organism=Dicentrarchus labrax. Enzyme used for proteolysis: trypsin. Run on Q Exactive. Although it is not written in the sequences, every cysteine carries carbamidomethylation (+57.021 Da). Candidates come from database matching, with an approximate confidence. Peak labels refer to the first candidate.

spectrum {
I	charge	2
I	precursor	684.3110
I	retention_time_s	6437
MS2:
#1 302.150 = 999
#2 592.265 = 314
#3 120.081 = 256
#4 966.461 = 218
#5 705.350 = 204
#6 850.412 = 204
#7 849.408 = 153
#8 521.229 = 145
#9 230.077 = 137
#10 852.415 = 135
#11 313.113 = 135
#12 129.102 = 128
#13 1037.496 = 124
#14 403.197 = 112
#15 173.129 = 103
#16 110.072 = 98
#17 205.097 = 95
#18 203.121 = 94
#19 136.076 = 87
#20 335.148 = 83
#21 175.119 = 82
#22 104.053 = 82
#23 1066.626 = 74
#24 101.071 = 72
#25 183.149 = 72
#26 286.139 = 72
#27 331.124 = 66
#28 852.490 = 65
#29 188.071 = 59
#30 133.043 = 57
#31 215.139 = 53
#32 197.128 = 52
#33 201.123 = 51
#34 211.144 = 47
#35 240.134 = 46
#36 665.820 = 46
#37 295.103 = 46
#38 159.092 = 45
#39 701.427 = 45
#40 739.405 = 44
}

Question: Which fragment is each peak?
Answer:
- 120.081: immonium F
- 133.043: immonium C(cam)
- 159.092: immonium W
- 175.119: y1
- 230.077: b2
- 313.113: b3-H2O
- 331.124: b3
- 335.148: y2
- 521.229: y3
- 592.265: y4
- 705.350: y5
- 852.415: y6
- 966.461: y7
- 1037.496: y8

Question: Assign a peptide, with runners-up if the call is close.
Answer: DNTANFLAWCR, confident